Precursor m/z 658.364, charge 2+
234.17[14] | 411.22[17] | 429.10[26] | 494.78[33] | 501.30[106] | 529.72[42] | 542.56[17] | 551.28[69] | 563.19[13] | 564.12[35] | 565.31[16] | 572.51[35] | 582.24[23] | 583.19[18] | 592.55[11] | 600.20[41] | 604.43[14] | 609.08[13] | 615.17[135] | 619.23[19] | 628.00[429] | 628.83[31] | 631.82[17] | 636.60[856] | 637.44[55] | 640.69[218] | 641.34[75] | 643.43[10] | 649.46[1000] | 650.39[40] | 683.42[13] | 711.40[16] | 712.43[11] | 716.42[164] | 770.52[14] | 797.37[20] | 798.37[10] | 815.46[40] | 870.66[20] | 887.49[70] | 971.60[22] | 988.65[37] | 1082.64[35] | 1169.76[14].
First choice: VDLTK[+43.0058]TNPGLSK
P(correct): 90%
Mods: carbamylation on K5; Theoretical neutral mass: 1314.7143 Da; Backbone bonds with an ion: 7 of 11; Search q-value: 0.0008; From protein: General stress protein 16U (yceD, P80875); Residues: 11-22; Species: Bacillus subtilis; Observed mass: 1314.713 Da
Ion assignments: 234.17 -> y2, 429.10 -> b4, 494.78 -> y9^2, 501.30 -> y5, 551.28 -> y10^2, 572.51 -> a5, 582.24 -> b5-H2O, 600.20 -> b5, 615.17 -> y6, 649.46 -> p-H2O^2, 716.42 -> y7, 815.46 -> b7, 887.49 -> y8, 971.60 -> y9-NH3, 988.65 -> y9, 1082.64 -> b10

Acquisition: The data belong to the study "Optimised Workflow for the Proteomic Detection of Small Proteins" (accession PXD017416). Taxonomy: Bacillus subtilis subsp. subtilis str. 168. Recorded for this sample: strain: 168 trp+; material: cells; extract: Lys-C digest; method: LTQ Orbitrap Elite, CID. MS/MS fragmentation: CID. Expect fragment mass errors of up to 0.5 m/z.